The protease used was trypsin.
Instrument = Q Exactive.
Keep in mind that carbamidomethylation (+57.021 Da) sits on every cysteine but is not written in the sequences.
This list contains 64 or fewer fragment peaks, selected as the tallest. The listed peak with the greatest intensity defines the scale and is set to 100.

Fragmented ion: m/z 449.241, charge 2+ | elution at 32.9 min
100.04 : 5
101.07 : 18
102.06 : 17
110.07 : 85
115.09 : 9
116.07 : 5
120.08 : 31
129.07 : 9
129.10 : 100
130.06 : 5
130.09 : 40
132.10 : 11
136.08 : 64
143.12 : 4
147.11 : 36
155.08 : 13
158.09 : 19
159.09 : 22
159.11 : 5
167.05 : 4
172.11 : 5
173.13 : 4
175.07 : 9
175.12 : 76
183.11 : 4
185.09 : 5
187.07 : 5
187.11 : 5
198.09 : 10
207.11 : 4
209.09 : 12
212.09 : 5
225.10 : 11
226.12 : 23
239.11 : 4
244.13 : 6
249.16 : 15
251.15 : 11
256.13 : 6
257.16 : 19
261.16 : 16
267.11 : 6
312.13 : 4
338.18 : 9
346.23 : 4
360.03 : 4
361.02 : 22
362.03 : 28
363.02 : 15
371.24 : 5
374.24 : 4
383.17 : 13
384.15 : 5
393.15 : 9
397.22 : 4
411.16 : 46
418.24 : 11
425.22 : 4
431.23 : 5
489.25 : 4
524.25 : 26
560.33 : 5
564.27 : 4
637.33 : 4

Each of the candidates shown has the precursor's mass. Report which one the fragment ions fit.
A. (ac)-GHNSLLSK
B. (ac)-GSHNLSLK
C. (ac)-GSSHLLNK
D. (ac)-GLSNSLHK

Option: C; peptide: (ac)-GSSHLLNK. Matches among the b and y ions: 2 for A, 3 for B, 8 for C and 2 for D.

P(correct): 99%
Fragment matches:
y1 147.11
y2 261.16
y3 374.24
b1 100.04
b2 187.07
b4 411.16
b5 524.25
b6 637.33
y1-H2O 129.10
y1-NH3 130.09
y2-NH3 244.13
b4-H2O 393.15
a4 383.17
SSH internal 312.13
SHL internal 338.18
SSHL internal 425.22
immonium H 110.07